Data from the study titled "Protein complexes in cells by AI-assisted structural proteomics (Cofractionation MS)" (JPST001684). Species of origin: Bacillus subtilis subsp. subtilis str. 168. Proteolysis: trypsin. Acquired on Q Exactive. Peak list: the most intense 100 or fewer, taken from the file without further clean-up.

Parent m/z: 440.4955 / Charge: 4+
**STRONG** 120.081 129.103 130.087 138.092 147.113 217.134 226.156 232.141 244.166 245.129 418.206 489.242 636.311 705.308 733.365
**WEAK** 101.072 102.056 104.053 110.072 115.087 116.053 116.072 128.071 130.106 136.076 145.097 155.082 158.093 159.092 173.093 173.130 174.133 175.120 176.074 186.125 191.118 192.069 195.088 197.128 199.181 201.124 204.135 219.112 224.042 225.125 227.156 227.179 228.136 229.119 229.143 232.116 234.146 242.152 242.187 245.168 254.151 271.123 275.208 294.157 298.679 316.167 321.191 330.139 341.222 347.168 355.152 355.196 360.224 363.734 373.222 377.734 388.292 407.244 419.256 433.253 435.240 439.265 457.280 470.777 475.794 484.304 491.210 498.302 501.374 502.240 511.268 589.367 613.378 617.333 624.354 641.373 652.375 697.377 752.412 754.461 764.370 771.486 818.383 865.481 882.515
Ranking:
1) KRNEILQLM(+15.99)MIEPK, probability 0.90
2) KRNEILQLMM(+15.99)IEPK, probability 0.05
PTMs: oxidation on M9
Elemental formula: C76H135N21O22S2
Precursor mass error: -0.2 ppm
Bonds covered: 7 of 13
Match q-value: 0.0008
Neutral mass: 1757.953 Da
Order taken from the database: K1-I5, M10-E12
Fragment ions (best match): 147.113 [y1], 244.166 [y2], 617.333 [y5], 764.370 [y6], 641.373 [b5], 321.191 [b5(2+)], 754.461 [b6], 377.734 [b6(2+)], 882.515 [b7], 498.302 [b8(2+)], 129.103 [y1-H2O], 130.087 [y1-NH3], 226.156 [y2-H2O], 355.196 [y3-H2O], 511.268 [b4-NH3], 624.354 [b5-NH3], 865.481 [b7-NH3], 433.253 [b7-NH3(2+)], 613.378 [a5], 101.072 [immonium Q], 102.056 [immonium E], 104.053 [immonium M], 130.106 [y1-H2O+i], 245.168 [y2+i]